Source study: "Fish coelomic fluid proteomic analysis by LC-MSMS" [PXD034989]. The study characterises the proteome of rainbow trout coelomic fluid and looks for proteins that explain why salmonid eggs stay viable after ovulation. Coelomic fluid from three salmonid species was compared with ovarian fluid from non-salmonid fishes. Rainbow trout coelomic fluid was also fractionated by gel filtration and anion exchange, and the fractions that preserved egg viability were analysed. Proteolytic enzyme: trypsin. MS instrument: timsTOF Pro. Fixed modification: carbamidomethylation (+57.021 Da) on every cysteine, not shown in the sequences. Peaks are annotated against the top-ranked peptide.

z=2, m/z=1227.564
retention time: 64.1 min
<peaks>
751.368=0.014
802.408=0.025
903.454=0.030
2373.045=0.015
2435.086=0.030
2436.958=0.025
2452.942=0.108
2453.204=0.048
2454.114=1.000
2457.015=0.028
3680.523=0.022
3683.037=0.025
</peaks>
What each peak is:
b9 802.41
b10 903.45
precursor 2454.11
Likeliest peptide: SPGAGLYGVTPECAQNYQDDLAK
How sure: low